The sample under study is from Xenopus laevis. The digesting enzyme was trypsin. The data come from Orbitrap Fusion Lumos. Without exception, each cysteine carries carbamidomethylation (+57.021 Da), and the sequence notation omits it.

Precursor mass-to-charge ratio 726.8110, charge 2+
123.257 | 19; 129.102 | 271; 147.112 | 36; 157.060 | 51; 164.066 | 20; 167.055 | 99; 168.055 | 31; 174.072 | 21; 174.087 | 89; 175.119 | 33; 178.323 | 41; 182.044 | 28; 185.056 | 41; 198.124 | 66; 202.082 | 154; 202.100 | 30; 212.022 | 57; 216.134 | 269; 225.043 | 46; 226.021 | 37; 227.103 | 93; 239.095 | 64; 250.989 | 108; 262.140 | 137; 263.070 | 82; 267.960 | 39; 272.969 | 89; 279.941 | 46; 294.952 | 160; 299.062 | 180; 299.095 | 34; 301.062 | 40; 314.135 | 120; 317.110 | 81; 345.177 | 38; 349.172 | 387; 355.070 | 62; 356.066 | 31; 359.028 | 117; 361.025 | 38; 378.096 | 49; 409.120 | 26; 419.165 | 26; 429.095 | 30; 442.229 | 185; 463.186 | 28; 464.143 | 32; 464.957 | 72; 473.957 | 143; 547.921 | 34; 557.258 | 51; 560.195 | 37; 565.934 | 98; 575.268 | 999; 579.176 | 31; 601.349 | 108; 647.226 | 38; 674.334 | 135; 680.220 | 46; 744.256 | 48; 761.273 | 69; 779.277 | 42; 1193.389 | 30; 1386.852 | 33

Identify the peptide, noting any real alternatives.
NSDM(ox)DTVVPESKD
Chance of being right: 99%
Not ruled out: none

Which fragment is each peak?
262.14 y2 | 349.17 y3 | 575.27 y5 | 674.33 y6 | 202.08 b2 | 317.11 b3 | 464.14 b4 | 579.18 b5 | 680.22 b6 | 557.26 y5-H2O | 185.06 b2-NH3 | 299.10 b3-H2O | 761.27 b7-H2O | 174.09 a2 | 198.12 SK-H2O internal | 216.13 SK internal | 227.10 PE internal | 263.07 DM(ox) internal | 314.14 PES internal | 345.18 ESK internal | 378.10 DM(ox)D internal | 442.23 PESK internal | 463.19 M(ox)DTV internal

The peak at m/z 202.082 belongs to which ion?
What appears at m/z 202.082 is b2, namely the first 2 residues (NS), charge 1+.

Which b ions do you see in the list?
b2, b3, b4, b5 and b6.

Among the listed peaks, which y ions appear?
y2, y3, y5 and y6.

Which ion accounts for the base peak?
The ion y5 gives the peak at m/z 575.268; it corresponds to the last 5 residues (PESKD), charge 1+.